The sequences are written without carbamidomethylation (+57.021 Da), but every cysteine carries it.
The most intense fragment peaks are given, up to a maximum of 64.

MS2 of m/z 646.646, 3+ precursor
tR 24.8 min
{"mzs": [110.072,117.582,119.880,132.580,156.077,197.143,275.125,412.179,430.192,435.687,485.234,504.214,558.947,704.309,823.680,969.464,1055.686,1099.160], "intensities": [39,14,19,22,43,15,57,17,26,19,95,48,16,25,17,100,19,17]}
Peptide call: LNDNIRENFLRDMCK (low)
Neutral mass: 1936.916 Da
Identified fragments:
mz,ion
485.234,b8²⁺
969.464,b8

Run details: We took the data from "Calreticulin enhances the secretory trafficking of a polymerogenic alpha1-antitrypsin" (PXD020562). Sampled organism(s): Homo sapiens. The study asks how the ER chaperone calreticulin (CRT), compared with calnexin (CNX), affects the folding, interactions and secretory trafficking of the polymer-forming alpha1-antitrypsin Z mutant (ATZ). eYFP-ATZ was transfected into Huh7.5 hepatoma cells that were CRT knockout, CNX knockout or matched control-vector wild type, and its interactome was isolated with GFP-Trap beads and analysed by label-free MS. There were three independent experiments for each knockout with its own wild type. Sample conditions: strain: Huh7.5; material: hepatoma cells; treatment: transfected with eYFP-ATZ; extract: GFP-Trap pull-down of eYFP-ATZ. The digestion used trypsin. Precursors were fragmented using HCD.